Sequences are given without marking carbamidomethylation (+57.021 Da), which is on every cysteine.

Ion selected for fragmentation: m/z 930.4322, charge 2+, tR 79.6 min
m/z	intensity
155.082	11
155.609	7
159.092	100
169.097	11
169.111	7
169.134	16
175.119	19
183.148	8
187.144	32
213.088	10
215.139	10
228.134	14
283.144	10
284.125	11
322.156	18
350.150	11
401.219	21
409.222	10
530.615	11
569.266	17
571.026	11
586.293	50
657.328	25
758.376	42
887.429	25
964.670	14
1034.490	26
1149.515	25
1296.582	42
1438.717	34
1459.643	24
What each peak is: 175.119: y1 | 586.293: y6 | 657.328: y7 | 758.376: y8 | 887.429: y9 | 1034.490: y10 | 1149.515: y11 | 1296.582: y12 | 1459.643: y13 | 215.139: b2 | 401.219: b3 | 569.266: y6-NH3 | 187.144: a2 | 155.082: internal-PG | 169.097: internal-AP | 284.125: internal-PGE | 322.156: internal-WY-CO | 350.150: internal-WY | 159.092: Imm-W
Proposed peptides:
1) TLWYFDFETAPGEAGR (almost certain)
Formula: C87H118N20O26
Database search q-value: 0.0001

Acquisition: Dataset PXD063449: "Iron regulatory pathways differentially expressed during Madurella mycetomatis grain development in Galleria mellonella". Species sampled: Madurella mycetomatis. Experimental condition: strain: MM55; material: mycelia; treatment: iron limitation; time: 7 days; medium: iron-deplete yeast nitrogen base with glucose and glutamine, pH 6.5; extract: SDS lysate, FASP tryptic digest. The peptides result from digestion with trypsin. Which instrument and fragmentation? Q Exactive and HCD.